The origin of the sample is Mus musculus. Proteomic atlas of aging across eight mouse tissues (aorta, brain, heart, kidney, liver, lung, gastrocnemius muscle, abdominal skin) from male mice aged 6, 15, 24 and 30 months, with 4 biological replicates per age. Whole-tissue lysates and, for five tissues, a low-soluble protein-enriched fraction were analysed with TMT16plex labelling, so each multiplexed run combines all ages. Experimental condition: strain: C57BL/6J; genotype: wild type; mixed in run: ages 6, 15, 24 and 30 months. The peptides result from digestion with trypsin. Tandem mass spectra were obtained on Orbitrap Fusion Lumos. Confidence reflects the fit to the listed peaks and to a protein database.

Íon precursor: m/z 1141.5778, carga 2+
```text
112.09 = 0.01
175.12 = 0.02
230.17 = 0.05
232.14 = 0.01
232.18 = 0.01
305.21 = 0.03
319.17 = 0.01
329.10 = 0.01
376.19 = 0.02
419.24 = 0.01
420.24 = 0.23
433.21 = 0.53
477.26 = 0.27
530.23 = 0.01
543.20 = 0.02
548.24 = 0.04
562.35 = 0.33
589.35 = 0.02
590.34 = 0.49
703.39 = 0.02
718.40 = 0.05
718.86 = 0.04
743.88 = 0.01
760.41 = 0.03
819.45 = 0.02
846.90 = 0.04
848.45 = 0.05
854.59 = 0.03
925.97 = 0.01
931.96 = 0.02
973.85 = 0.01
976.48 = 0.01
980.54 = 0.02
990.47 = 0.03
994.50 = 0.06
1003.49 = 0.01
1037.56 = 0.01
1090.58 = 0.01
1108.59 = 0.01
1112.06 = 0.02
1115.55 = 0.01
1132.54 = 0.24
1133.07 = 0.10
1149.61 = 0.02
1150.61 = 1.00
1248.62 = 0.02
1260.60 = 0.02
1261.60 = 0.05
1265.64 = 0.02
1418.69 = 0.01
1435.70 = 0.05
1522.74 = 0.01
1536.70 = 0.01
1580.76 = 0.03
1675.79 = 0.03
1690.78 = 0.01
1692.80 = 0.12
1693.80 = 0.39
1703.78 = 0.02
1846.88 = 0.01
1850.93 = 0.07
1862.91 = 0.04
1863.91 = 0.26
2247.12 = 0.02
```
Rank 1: (tmtpro)-DGIP(ox)GSP(ox)GDP(ox)GK(tmtpro)DGGSGR
Certainty: 0.75
Measured neutral mass: 2281.141 Da
Ions assigned:
Imm-R-NH3	112.09
y1	175.12
y2	232.14
cleaved tag	305.21
y3	319.17
y4	376.19
b1	420.24
y5	433.21
b2	477.26
y6-H2O	530.23
int(P(ox)GSP(ox)GD)	543.20
y6	548.24
a3	562.35
b3	590.34
b4	703.39
int(DP(ox)GK(tmtpro))	718.40
b5	760.41
y15(2+)	846.90
y17(2+)	931.96
y7	980.54
y8	1037.56
b9	1132.54
parent-NH3(2+)	1133.07
y9	1150.61
y10	1265.64
y12-NH3	1418.69
y12	1435.70
y13	1522.74
y15-NH3	1675.79
y15	1692.80
y17	1862.91